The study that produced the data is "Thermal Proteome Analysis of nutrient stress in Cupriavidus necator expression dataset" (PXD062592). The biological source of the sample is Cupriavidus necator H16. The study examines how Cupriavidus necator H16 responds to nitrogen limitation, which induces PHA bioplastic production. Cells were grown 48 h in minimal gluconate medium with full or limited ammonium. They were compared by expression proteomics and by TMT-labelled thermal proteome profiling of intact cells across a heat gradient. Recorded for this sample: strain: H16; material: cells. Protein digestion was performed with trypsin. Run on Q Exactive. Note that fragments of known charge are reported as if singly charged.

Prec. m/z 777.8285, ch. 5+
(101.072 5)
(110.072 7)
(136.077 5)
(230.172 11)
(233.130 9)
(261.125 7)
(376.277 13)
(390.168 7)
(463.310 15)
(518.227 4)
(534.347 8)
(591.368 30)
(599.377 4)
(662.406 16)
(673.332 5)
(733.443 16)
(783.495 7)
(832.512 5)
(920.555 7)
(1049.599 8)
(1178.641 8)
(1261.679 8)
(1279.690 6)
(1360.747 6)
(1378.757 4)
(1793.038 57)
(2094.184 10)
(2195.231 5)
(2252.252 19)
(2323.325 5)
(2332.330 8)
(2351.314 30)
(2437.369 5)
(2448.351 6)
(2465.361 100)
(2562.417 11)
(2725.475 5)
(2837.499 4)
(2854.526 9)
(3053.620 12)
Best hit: [TMT6plex]-ANALLAHEETVGK[TMT6plex]PGFTGVNPYEQAVAAGASK[TMT6plex]
Confidence: 99%
Theoretical neutral mass: 3884.1041 Da
Precursor mass error: +0.5 ppm
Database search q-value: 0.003
Precursor neutral mass: 3884.106 Da
Peak labels:
m/z 2465.36: b20
m/z 1793.04: b13
m/z 2351.31: b19
m/z 591.37: y4
m/z 2252.25: b18
m/z 662.41: y5
m/z 733.44: y6
m/z 463.31: y2
m/z 376.28: y1
m/z 3053.62: b25
m/z 230.17: whole tag
m/z 2562.42: b21
m/z 2094.18: b16
m/z 233.13: internal PY-CO
m/z 2854.53: b23
m/z 1049.60: b8
m/z 1178.64: b9
m/z 1261.68: b10-H2O
m/z 534.35: y3
m/z 110.07: imm(H)
m/z 390.17: internal PYE
m/z 261.13: internal PY
m/z 920.56: b7
m/z 783.50: b6
m/z 1360.75: b11-H2O
m/z 2448.35: b20-NH3
m/z 1279.69: b10
m/z 2195.23: b17
m/z 2725.48: b22
m/z 2323.33: a19
m/z 136.08: imm(Y)
m/z 101.07: imm(Q)
m/z 2437.37: a20
m/z 832.51: y7
m/z 2837.50: b23-NH3
m/z 599.38: b4
m/z 518.23: internal PYEQ
m/z 1378.76: b11